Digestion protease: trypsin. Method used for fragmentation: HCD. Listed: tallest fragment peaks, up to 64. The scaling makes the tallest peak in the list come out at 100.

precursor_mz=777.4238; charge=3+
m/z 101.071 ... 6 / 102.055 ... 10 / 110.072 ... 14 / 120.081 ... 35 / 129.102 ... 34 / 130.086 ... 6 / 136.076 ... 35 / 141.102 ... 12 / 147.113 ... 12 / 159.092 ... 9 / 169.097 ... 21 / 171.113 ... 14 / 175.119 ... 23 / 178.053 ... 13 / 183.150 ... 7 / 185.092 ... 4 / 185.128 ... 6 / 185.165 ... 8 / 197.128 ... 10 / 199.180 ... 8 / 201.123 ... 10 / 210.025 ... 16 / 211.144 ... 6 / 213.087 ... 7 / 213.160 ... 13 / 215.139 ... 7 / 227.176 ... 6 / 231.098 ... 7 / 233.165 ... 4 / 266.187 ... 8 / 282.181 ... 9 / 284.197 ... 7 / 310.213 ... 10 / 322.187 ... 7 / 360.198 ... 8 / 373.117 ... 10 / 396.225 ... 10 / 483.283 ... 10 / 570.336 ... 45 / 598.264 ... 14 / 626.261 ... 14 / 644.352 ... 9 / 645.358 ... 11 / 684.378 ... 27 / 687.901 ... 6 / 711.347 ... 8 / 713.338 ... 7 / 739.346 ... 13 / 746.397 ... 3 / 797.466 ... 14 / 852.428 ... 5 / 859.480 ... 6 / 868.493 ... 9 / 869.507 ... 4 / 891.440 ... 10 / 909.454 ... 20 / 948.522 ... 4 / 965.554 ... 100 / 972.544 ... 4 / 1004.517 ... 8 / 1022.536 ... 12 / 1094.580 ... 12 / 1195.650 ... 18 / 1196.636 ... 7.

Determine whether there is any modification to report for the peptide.
Yes, this peptide has acetylation on the N-terminus and carbamidomethylation on C4.

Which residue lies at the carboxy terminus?
R, arginine.

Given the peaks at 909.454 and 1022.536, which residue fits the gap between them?
With a residue mass of 113.084, leucine or isoleucine (L/I) matches the gap of 113.082.

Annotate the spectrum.
y1 175.119, y3 360.198, y5 570.336, y6 684.378, y7 797.466, y8 868.493, y9 965.554, y9²⁺ 483.283, y10 1094.580, y11 1195.650, b2 284.197, b6 713.338, b8 909.454, b9 1022.536, y9-NH3 948.522, b2-H2O 266.187, b8-H2O 891.440, b9-H2O 1004.517, int. PA-CO 141.102, int. PA 169.097, int. PL-CO 183.150, int. AL 185.128, int. VL-CO 185.165, int. PV 197.128, int. LI-CO 199.180, int. PL 211.144, int. TE-H2O 213.087, int. VL 213.160, int. IT 215.139, int. LI 227.176, int. TE 231.098, int. PAL 282.181, int. PVL 310.213, int. PC(+57.02)D 373.117, int. PALN 396.225, int. PC(+57.02)DGPV 626.261, immonium E 102.055

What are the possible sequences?
(+42.01)-LKPC(+57.02)DGPVLITEPALNPLANR [99%]

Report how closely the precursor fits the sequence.
The calculated m/z is 777.4227, so the error is +1.4 ppm.